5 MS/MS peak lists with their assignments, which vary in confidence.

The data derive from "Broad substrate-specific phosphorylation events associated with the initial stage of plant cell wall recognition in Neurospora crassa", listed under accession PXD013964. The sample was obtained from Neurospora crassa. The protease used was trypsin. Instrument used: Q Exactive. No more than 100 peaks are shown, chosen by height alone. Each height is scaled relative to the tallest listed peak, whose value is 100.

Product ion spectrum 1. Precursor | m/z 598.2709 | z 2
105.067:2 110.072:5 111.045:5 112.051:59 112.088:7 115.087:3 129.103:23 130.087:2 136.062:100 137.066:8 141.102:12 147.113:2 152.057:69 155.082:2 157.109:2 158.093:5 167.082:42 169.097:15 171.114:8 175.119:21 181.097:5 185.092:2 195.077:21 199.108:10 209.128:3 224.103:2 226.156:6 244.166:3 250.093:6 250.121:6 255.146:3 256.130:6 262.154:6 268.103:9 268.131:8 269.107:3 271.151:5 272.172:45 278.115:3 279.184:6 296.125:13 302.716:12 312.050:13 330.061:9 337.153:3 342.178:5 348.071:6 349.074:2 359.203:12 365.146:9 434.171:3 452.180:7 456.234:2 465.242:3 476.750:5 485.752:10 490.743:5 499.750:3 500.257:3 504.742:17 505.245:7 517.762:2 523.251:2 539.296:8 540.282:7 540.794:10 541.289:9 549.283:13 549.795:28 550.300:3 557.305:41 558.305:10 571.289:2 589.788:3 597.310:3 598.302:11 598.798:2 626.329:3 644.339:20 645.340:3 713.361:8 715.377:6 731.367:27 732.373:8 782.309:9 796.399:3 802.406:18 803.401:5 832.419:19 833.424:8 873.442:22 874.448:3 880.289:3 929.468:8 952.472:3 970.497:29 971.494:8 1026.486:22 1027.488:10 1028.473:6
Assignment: VS[Phospho]PTSSPTPSR
Estimated confidence: 99%
Other contenders: none
Theoretical neutral mass: 1194.5282 Da
Explained intensity: 24%
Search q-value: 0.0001
Protein match: NIF domain-containing protein (NCU08948, V5IMU7)
Protein positions: 11-21
Organism: Neurospora crassa
Fragment matches: 175.12: y1, 262.15: y2, 359.20: y3, 557.31: y5, 644.34: y6, 731.37: y7, 832.42: y8, 929.47: y9, 465.24: y9^2, 157.11: y1-H2O, 158.09: y1-NH3, 342.18: y3-NH3, 539.30: y5-H2O, 540.28: y5-NH3, 626.33: y6-H2O, 713.36: y7-H2O, 456.23: y9-H2O^2, 499.75: y10-H3PO4^2, 169.10: b2-H3PO4, 549.28: prec-H3PO4^2, 112.09: R-NH3 immonium, 558.31: y5 isotope, 645.34: y6 isotope, 732.37: y7 isotope, 833.42: y8 isotope

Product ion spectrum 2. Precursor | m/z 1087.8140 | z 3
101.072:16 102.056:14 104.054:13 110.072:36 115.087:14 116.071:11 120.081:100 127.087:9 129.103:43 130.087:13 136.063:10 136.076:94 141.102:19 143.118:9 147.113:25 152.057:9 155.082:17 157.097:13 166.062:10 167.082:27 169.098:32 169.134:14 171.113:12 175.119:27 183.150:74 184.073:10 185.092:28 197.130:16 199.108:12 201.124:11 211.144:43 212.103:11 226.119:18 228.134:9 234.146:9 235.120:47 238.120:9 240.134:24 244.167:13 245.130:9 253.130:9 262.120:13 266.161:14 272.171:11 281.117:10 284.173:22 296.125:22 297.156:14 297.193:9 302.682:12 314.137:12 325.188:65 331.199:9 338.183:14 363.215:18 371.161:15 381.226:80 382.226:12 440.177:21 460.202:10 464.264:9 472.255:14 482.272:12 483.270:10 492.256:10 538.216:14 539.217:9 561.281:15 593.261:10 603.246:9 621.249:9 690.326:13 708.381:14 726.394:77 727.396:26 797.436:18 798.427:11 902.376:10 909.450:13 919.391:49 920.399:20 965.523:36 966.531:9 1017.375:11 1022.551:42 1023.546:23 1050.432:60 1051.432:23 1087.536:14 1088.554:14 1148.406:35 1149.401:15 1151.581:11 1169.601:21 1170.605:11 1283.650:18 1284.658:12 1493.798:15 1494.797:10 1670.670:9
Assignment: RTYAS[Phospho]ENDMPSEGSYPINFGPAAPFTPHK
Estimated confidence: 95%
Other contenders: none
Theoretical neutral mass: 3260.4274 Da
Explained intensity: 80%
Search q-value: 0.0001
Protein match: Proteophosphoglycan 5 (NCU06223, Q7SBT2)
Protein positions: 128-156
Organism: Neurospora crassa
Fragment matches: 147.11: y1, 284.17: y2, 381.23: y3, 482.27: y4, 726.39: y6, 797.44: y7, 965.52: y9, 1022.55: y10, 1169.60: y11, 1283.65: y12, 1493.80: y14, 492.26: b4, 1017.38: b8, 1148.41: b9, 129.10: y1-H2O, 130.09: y1-NH3, 266.16: y2-H2O, 363.22: y3-H2O, 464.26: y4-H2O, 708.38: y6-H2O, 1151.58: y11-H2O, 238.12: b4-NH3^2, 561.28: b5-H3PO4, 690.33: b6-H3PO4, 919.39: b8-H3PO4, 460.20: b8-H3PO4^2, 1050.43: b9-H3PO4, 1670.67: b15-H3PO4, 127.09: internal-GP-CO, 141.10: internal-PA-CO, 155.08: internal-GP, 157.10: internal-PS-CO, 167.08: internal-PS-H2O, 169.10: internal-PA, 171.11: internal-TP-CO, 183.15: internal-PI-CO, 185.09: internal-PS, 199.11: internal-TP, 211.14: internal-PI, 226.12: internal-GPA, 228.13: internal-IN, 235.12: internal-PH, 240.13: internal-PAA, 245.13: internal-PF, 262.12: internal-NF, 296.13: internal-PSE-H2O, 297.16: internal-GPAA, 314.14: internal-PSE, 325.19: internal-PIN, 472.26: internal-PINF, 621.25: internal-PSEGSY, 102.06: E immonium, 104.05: M immonium, 110.07: H immonium, 120.08: F immonium, 136.08: Y immonium, 382.23: y3 isotope, 727.40: y6 isotope, 920.40: b8-H3PO4 isotope, 966.53: y9 isotope, 1023.55: y10 isotope, 1051.43: b9-H3PO4 isotope, 1149.40: b9 isotope, 1170.61: y11 isotope, 1284.66: y12 isotope, 1494.80: y14 isotope

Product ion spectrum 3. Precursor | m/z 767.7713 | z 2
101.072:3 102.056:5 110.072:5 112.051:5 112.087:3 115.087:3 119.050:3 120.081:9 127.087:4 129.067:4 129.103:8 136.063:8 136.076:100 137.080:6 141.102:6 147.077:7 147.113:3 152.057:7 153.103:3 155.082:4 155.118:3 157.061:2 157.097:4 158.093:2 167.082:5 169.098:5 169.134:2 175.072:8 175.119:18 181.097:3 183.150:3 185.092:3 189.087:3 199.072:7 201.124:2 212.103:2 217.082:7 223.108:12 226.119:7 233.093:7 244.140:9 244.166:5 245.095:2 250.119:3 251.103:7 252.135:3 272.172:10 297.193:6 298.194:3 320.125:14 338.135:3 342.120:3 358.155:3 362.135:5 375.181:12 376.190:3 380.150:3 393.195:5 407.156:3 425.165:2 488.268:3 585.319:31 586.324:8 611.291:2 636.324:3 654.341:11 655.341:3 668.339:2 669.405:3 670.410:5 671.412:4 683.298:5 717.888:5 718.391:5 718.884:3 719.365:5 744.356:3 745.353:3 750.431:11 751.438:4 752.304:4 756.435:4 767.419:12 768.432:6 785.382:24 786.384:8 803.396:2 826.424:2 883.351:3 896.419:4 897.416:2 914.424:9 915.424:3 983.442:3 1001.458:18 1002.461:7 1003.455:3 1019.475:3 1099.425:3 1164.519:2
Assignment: SSYSEMS[Phospho]PLMS[Phospho]R
Estimated confidence: 60%
Other contenders: SSYS[Phospho]EMSPLMS[Phospho]R, probability 35%
Too few site-determining ions to place the modification firmly.
Protein match: Nitrogen metabolite repression protein nmr (nmr, P23762)
Protein positions: 36-47
Organism: Neurospora crassa
Fragment matches (first sequence): 175.12: y1, 342.12: y2, 683.30: y5, 175.07: b2, 338.14: b3, 425.17: b4, 158.09: y1-NH3, 244.14: y2-H3PO4, 375.18: y3-H3PO4, 488.27: y4-H3PO4, 585.32: y5-H3PO4, 883.35: y7-H3PO4, 1099.43: y9-H3PO4, 157.06: b2-H2O, 320.13: b3-H2O, 407.16: b4-H2O, 147.08: a2, 102.06: E immonium, 112.09: R-NH3 immonium, 136.08: Y immonium, 137.08: Y immonium isotope, 586.32: y5-H3PO4 isotope

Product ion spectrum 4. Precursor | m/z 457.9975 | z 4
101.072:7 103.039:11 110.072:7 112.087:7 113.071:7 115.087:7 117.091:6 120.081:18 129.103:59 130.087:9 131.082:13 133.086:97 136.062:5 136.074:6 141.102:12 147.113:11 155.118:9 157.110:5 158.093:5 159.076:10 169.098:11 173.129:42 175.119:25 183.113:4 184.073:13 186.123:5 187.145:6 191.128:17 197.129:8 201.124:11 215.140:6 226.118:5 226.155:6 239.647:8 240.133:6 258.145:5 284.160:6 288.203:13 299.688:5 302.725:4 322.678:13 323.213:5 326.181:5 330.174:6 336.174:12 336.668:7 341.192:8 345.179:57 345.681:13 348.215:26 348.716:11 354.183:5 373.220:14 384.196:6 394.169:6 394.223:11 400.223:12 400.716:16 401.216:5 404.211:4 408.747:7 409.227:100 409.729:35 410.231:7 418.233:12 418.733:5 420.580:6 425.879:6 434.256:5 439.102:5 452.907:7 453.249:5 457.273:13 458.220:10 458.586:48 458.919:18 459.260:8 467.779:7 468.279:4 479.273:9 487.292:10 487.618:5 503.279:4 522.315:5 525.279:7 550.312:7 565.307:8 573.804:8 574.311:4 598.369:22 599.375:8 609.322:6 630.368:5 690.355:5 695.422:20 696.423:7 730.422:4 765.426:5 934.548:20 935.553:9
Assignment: ASITVT[Phospho]GGKPAAPPKPTR
Estimated confidence: 75%
Other contenders: ASIT[Phospho]VTGGKPAAPPKPTR, probability 20%
Too few site-determining ions to place the modification firmly.
Protein match: non-specific serine/threonine protein kinase (stk-38, Q7SBC1)
Protein positions: 972-989
Organism: Neurospora crassa
Fragment matches (first sequence): 175.12: y1, 373.22: y3, 598.37: y5, 299.69: y5^2, 695.42: y6, 348.22: y6^2, 934.55: y9, 467.78: y9^2, 159.08: b2, 157.11: y1-H2O, 158.09: y1-NH3, 630.37: y13-H3PO4^2, 730.42: y15-H3PO4^2, 131.08: a2, 112.09: R-NH3 immonium, 348.72: y6^2 isotope, 468.28: y9^2 isotope, 599.38: y5 isotope, 696.42: y6 isotope, 935.55: y9 isotope

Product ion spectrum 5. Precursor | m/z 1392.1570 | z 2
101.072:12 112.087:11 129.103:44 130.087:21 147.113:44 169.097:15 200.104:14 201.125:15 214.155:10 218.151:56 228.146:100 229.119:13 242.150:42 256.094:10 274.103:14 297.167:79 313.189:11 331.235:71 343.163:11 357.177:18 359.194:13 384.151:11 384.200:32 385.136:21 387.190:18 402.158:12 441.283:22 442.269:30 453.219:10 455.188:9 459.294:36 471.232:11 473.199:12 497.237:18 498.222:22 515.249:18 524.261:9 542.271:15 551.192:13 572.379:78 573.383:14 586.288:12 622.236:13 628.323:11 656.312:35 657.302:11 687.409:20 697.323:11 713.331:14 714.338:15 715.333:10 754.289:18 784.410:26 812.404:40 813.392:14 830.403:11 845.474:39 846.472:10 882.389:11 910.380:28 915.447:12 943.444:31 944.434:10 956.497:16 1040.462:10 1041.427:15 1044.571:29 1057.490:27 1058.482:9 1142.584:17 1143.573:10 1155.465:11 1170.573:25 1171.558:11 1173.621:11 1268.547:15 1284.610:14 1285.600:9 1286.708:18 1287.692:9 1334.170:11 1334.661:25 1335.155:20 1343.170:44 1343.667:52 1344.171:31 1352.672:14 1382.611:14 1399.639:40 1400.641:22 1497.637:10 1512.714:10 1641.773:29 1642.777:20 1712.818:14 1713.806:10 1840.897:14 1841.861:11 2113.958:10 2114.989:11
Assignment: RAS[Phospho]SSANGVMNINDLEAQGTDLQIAK
Estimated confidence: 80%
Other contenders: RASS[Phospho]SANGVMNINDLEAQGTDLQIAK, probability 15%; RASSS[Phospho]ANGVMNINDLEAQGTDLQIAK, probability 5%
Too few site-determining ions to place the modification firmly.
Protein match: DUF6699 domain-containing protein (NCU05498, Q7S6U1)
Protein positions: 32-57
Organism: Neurospora crassa
Fragment matches (first sequence): 147.11: y1, 218.15: y2, 331.24: y3, 459.29: y4, 572.38: y5, 687.41: y6, 845.47: y8, 1044.57: y10, 1173.62: y11, 1286.71: y12, 228.15: b2, 754.29: b7, 910.38: b9, 1041.43: b10, 1155.47: b11, 1268.55: b12, 1497.64: b14, 129.10: y1-H2O, 130.09: y1-NH3, 201.13: y2-NH3, 441.28: y4-H2O, 442.27: y4-NH3, 956.50: y9-NH3, 297.17: b3-H3PO4, 384.20: b4-H3PO4, 471.23: b5-H3PO4, 551.19: b5-H2O, 542.27: b6-H3PO4, 622.24: b6-H2O, 656.31: b7-H3PO4, 713.33: b8-H3PO4, 812.40: b9-H3PO4, 943.44: b10-H3PO4, 1057.49: b11-H3PO4, 1170.57: b12-H3PO4, 1284.61: b13-H3PO4, 1399.64: b14-H3PO4, 1512.71: b15-H3PO4, 1641.77: b16-H3PO4, 1712.82: b17-H3PO4, 2113.96: b21-H3PO4, 882.39: a9, 1343.17: prec-H3PO4^2, 200.10: internal-AQ, 214.16: internal-LQ-CO, 229.12: internal-DL, 242.15: internal-LQ, 256.09: internal-GTD-H2O, 274.10: internal-GTD, 313.19: internal-QIA, 343.16: internal-IND, 357.18: internal-DLQ, 387.19: internal-GTDL, 101.07: Q immonium, 112.09: R-NH3 immonium, 573.38: y5 isotope, 846.47: y8 isotope, 1343.67: prec-H3PO4^2 isotope, 1344.17: prec-H3PO4^2 2nd isotope, 1400.64: b14-H3PO4 isotope, 1642.78: b16-H3PO4 isotope